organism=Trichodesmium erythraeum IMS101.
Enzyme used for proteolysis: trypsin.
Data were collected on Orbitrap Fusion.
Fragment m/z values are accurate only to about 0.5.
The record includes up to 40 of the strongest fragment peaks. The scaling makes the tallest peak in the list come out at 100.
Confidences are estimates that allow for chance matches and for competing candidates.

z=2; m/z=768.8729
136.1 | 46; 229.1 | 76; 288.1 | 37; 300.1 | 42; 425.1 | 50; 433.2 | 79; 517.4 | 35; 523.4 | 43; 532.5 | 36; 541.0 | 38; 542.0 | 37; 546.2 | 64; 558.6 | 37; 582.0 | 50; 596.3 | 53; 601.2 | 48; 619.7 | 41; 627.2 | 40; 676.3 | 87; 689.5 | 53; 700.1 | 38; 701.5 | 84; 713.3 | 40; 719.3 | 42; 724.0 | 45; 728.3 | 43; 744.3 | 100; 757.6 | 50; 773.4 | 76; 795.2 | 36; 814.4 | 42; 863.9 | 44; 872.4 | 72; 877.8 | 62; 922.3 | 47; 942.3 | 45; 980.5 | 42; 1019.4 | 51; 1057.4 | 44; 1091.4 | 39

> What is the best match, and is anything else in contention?
  DLAM[Oxidation]AM[Oxidation]VNILGNDK, 0.99

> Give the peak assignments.
433.2 (y4), 773.4 (y7), 229.1 (b2), 872.4 (y8), 546.2 (y5), 1019.4 (y9), 300.1 (b3)

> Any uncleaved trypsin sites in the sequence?
Missed cleavages: none.